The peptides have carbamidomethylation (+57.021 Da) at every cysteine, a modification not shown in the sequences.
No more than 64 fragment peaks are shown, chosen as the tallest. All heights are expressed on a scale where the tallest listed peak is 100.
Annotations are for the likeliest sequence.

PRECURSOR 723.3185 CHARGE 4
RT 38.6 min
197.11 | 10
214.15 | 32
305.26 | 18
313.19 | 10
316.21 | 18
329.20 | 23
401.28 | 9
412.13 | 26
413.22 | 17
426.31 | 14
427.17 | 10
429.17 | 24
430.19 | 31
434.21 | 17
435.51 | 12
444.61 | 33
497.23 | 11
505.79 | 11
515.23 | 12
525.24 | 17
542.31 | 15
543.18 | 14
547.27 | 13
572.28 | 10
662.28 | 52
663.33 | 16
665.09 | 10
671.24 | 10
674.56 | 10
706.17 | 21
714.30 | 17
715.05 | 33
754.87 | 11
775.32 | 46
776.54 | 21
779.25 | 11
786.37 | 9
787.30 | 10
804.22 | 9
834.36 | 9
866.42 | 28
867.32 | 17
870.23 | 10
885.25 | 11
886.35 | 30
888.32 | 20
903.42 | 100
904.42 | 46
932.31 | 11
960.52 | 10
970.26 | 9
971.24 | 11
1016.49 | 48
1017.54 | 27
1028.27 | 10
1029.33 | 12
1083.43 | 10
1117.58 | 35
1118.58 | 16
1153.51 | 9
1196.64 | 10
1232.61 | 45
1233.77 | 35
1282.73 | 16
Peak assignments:
- y8, 970.26
- y9, 1083.43
- y9^2+, 542.31
- y10, 1196.64
- y13^2+, 786.37
- y14^2+, 866.42
- y15^2+, 932.31
- y16^2+, 960.52
- y17^3+, 674.56
- b8, 870.23
- b9, 971.24
- b10, 1028.27
- b4-H2O, 434.21
Putative IDs:
- QSHVTSDDTGMCEM(+15.99)VLIDHDVDLEK 0.85
Modifications: oxidation on M14
Chemical formula: C117H188N32O47S3
Calculated monoisotopic mass: 2889.2467 Da
Explained intensity: 12%
Backbone bonds with an ion: 8 of 24
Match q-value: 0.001
Taxon: Homo sapiens
Measured neutral mass: 2889.245 Da

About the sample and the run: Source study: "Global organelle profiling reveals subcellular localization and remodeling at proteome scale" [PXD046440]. The study covers Homo sapiens and Human coronavirus OC43. Sample conditions: strain: HEK293; material: cells. Digestion: trypsin. MS/MS on Orbitrap Fusion Lumos, fragmentation by HCD. Fragment m/z values are accurate only to about 0.5.